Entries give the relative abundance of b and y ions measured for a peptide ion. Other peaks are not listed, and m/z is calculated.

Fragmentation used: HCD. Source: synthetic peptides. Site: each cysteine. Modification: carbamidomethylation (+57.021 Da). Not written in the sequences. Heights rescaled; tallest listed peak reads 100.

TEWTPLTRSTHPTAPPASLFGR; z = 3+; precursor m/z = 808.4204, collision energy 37
175.119 = 62 y_1; 231.098 = 30 b_2; 374.211 = 22 y_7(2+); 417.177 = 18 b_3; 422.737 = 27 y_8(2+);
650.362 = 21 y_6; 747.415 = 56 y_7; 844.468 = 100 y_8; 915.505 = 34 y_9; 953.518 = 87 y_18(2+);
1004.042 = 19 y_19(2+); 1016.552 = 23 y_10; 1113.605 = 56 y_11; 1310.649 = 16 b_11

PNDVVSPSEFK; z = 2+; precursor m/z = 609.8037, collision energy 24
147.113 = 21 y_1; 212.103 = 51 b_2; 294.181 = 26 y_2; 327.130 = 72 b_3; 423.224 = 4 y_3;
426.198 = 94 b_4; 510.256 = 10 y_4; 525.267 = 33 b_5; 607.309 = 36 y_5; 612.299 = 13 b_6;
694.341 = 90 y_6; 793.409 = 100 y_7; 892.477 = 26 y_8; 925.426 = 10 b_9; 1007.504 = 48 y_9;
1072.495 = 5 b_10; 1121.547 = 34 y_10

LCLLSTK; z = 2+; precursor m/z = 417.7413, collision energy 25
147.113 = 8 y_1; 248.160 = 6 y_2; 274.122 = 42 b_2; 335.193 = 21 y_3; 361.199 = 9 y_6(2+);
387.206 = 14 b_3; 448.277 = 23 y_4; 500.290 = 2 b_4; 561.361 = 100 y_5; 587.322 = 1 b_5;
721.391 = 100 y_6

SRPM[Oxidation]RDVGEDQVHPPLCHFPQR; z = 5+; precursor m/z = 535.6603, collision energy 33
175.119 = 16 y_1; 200.619 = 8 y_3(2+); 274.153 = 4 y_4(2+); 303.178 = 4 y_2; 342.682 = 5 y_5(2+);
380.182 = 4 b_6(2+); 384.531 = 9 y_9(3+); 400.230 = 100 y_3; 422.698 = 3 y_6(2+); 430.217 = 5 y_10(3+);
479.240 = 4 y_7(2+); 508.572 = 13 b_13(3+); 522.748 = 4 b_9(2+); 527.766 = 28 y_8(2+); 540.923 = 5 b_14(3+);
547.299 = 29 y_4; 576.293 = 68 y_9(2+); 580.262 = 31 b_10(2+); 606.290 = 4 y_15(3+); 610.969 = 16 b_16(3+);
639.313 = 4 y_16(3+); 644.291 = 26 b_11(2+); 664.312 = 25 b_17(3+); 684.358 = 10 y_5; 693.825 = 27 b_12(2+);
709.999 = 6 b_18(3+); 762.355 = 33 b_13(2+); 844.388 = 6 y_6; 1054.525 = 5 y_8

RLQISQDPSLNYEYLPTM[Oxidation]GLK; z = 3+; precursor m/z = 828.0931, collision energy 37
147.113 = 6 y_1; 317.218 = 8 y_3; 331.681 = 5 y_6(2+); 398.251 = 9 b_3; 421.230 = 4 b_7(2+);
464.254 = 4 y_4; 511.335 = 14 b_4; 598.367 = 62 b_5; 662.354 = 51 y_6; 726.426 = 12 b_6;
775.438 = 12 y_7; 841.453 = 100 b_7; 938.502 = 10 y_8; 938.505 = 10 b_8; 1025.537 = 21 b_9;
1067.544 = 6 y_9; 1138.621 = 10 b_10; 1252.664 = 11 b_11

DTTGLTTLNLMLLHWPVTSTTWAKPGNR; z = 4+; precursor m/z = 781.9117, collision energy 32
175.119 = 80 y_1; 191.115 = 16 y_5(3+); 217.082 = 58 b_2; 346.183 = 16 y_3; 375.151 = 28 b_4;
414.727 = 15 y_7(2+); 443.236 = 100 y_4; 488.235 = 16 b_5; 559.291 = 17 y_10(2+); 571.331 = 46 y_5;
642.368 = 67 y_6; 707.875 = 74 y_13(2+); 800.915 = 48 y_14(2+); 812.439 = 27 y_21(3+); 828.448 = 48 y_7;
846.121 = 30 y_22(3+); 869.445 = 58 y_15(2+); 879.804 = 82 y_23(3+); 925.987 = 38 y_16(2+); 929.495 = 43 y_8;
936.506 = 30 y_25(3+); 982.529 = 43 y_17(2+); 1048.048 = 29 b_19(2+); 1048.049 = 29 y_18(2+); 1161.612 = 29 y_20(2+);
1218.623 = 36 y_11; 1414.744 = 28 y_13

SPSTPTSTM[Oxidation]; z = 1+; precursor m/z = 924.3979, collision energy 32
166.053 = 8 y_1; 185.092 = 8 b_2; 267.101 = 11 y_2; 354.133 = 15 y_3; 373.172 = 12 b_4;
470.225 = 8 b_5; 552.233 = 100 y_5; 571.272 = 10 b_6; 653.281 = 10 y_6

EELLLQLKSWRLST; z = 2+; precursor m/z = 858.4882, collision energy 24
207.098 = 2 y_2; 259.092 = 28 b_2; 372.177 = 68 b_3; 476.283 = 25 y_4; 485.261 = 52 b_4;
559.819 = 9 y_9(2+); 598.345 = 34 b_5; 616.362 = 28 y_10(2+); 662.362 = 28 y_5; 672.904 = 37 y_11(2+);
698.901 = 43 b_11(2+); 726.403 = 31 b_6; 729.446 = 61 y_12(2+); 749.394 = 100 y_6; 755.443 = 36 b_12(2+);
793.967 = 13 y_13(2+); 798.959 = 56 b_13(2+); 839.487 = 34 b_7; 877.489 = 73 y_7; 967.582 = 8 b_8;
990.573 = 54 y_8; 1054.614 = 11 b_9; 1118.632 = 63 y_9; 1231.716 = 44 y_10; 1240.694 = 4 b_10;
1344.800 = 10 y_11; 1457.884 = 2 y_12

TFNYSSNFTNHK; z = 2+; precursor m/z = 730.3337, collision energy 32
147.113 = 24 y_1; 249.123 = 63 b_2; 284.172 = 17 y_2; 363.166 = 39 b_3; 398.215 = 14 y_3;
467.723 = 4 y_8(2+); 499.262 = 18 y_4; 526.230 = 5 b_4; 549.254 = 12 y_9(2+); 606.276 = 10 y_10(2+);
646.331 = 14 y_5; 760.374 = 14 y_6; 847.406 = 48 y_7; 934.438 = 100 y_8; 1097.501 = 51 y_9;
1211.544 = 64 y_10